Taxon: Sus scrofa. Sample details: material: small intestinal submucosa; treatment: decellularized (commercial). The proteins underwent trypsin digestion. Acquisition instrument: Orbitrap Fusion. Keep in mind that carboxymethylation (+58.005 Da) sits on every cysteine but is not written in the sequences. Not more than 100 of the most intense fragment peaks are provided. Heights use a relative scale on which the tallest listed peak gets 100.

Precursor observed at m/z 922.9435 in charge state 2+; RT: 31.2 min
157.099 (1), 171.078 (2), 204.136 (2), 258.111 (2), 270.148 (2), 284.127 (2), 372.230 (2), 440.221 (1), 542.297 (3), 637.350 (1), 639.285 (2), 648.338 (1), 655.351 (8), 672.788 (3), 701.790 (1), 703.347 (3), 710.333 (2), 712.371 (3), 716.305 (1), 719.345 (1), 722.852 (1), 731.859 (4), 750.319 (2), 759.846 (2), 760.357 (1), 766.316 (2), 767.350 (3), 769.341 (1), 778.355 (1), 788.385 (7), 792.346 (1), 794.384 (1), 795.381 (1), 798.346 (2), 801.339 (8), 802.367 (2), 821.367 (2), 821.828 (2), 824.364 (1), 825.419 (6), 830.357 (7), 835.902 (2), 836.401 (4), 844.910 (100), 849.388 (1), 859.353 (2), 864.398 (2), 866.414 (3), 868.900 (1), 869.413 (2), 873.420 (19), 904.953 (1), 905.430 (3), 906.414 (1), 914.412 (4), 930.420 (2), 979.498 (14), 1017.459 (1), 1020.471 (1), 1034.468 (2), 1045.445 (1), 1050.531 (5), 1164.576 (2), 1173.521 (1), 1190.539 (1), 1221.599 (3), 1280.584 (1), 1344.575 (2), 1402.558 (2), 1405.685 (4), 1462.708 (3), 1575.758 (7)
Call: VGP[Oxidation]P[Oxidation]GPSGNAGPP[Oxidation]GP[Oxidation]P[Oxidation]GPAGK
Chance of being right: 75%
Neutral mass: 1843.872 Da
Explained peaks: 157.099 -> b2 | 171.078 -> internal-GP[Oxidation] | 204.136 -> y2 | 270.148 -> b3 | 284.127 -> internal-GP[Oxidation]P[Oxidation] | 372.230 -> y4 | 440.221 -> b5 | 542.297 -> y6 | 655.351 -> y7 | 703.347 -> y16^2 | 712.371 -> y8 | 722.852 -> y17-H2O^2 | 731.859 -> y17^2 | 788.385 -> y18^2 | 795.381 -> b9 | 825.419 -> y9 | 835.902 -> y19-H2O^2 | 836.401 -> y19-NH3^2 | 844.910 -> y19^2 | 849.388 -> b10-NH3 | 866.414 -> b10 | 873.420 -> y20^2 | 905.430 -> b11-H2O | 906.414 -> b11-NH3 | 979.498 -> y11 | 1050.531 -> y12 | 1164.576 -> y13 | 1173.521 -> b14-NH3 | 1221.599 -> y14 | 1405.685 -> y16 | 1462.708 -> y17 | 1575.758 -> y18